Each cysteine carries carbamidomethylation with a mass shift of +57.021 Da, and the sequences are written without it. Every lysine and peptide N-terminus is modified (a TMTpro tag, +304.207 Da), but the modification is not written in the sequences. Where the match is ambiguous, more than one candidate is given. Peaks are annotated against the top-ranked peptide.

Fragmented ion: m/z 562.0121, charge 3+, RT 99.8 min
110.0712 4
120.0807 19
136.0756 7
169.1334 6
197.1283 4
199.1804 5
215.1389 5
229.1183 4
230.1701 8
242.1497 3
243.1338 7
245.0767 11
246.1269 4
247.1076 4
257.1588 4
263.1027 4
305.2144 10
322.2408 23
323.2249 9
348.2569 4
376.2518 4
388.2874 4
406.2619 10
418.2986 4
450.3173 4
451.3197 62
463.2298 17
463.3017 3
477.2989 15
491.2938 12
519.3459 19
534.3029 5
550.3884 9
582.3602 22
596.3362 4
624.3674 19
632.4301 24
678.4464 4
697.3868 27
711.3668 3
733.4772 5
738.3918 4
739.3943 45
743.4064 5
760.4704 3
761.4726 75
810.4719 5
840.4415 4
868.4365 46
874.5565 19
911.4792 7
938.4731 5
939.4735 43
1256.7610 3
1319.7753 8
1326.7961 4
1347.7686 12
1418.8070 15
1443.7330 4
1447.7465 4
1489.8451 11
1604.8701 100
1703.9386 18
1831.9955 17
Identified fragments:
| m/z | ion |
|---|---|
| 451.3197 | y1 |
| 582.3602 | y2 |
| 697.3868 | y3 |
| 810.4719 | y4 |
| 406.2619 | b1 |
| 519.3459 | b2 |
| 632.4301 | b3 |
| 761.4726 | b4 |
| 874.5565 | b5 |
| 733.4772 | a4 |
| 305.2144 | tag ion |
Putative peptide: TLLELLDMK (0.99)
Modified residues: only the fixed ones
Chemical formula: C64[13C]14H136N12[15N]4O21S
Calculated monoisotopic mass: 1683.0138 Da
Neutral mass: 1683.014 Da

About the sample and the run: The material is from Rattus norvegicus. Experimental condition: material: hippocampus; time: young adult (8 weeks old at start); tmt mix: ethanol gavage and water gavage rats; fraction: 17. Proteins were subjected to digestion with trypsin. Spectra were acquired on Q Exactive HF.